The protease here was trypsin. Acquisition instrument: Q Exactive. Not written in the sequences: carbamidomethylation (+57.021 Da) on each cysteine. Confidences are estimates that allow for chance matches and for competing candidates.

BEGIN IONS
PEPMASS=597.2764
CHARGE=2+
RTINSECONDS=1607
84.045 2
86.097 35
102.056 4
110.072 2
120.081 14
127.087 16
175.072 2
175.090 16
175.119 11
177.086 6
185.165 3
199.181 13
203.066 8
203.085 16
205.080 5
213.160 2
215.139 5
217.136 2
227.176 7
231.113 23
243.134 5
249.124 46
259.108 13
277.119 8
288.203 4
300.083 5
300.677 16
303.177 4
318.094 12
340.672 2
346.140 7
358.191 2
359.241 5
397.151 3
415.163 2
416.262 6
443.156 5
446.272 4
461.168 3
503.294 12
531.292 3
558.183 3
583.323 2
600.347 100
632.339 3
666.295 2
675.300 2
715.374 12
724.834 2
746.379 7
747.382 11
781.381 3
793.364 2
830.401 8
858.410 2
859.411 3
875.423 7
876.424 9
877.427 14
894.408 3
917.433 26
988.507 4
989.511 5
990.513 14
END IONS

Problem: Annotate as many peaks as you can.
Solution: {"y1 +R": 175.119, "y2 +L": 288.203, "y3 +A": 359.241, "y4 +S": 446.272, "y5 +G": 503.294, "y6 +P": 600.347, "y6++": 300.677, "y7 +D": 715.374, "y7++": 358.191, "y8 +D": 830.401, "y9 +S": 917.433, "b2 +EF": 277.119, "y6-NH3": 583.323, "b2-H2O": 259.108, "b3-H2O": 346.140, "b4-H2O": 461.168, "a1": 102.056, "a2": 249.124, "int SD-CO": 175.072, "int SD": 203.066, "int SDD-H2O": 300.083, "int SDD": 318.094, "imm E-H2O": 84.045, "imm L/I": 86.097, "imm F": 120.081}

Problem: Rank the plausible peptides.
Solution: EFSDDPGSALR
Confidence in the match: 0.99
Alternative assignments: none found
Looks chimeric with: AMLENTDLGAR (2+), giving b2 203.085, y3 303.177, y4 416.262, y5 531.292, y6 632.339, y7 746.379, y8 875.423, y9 988.507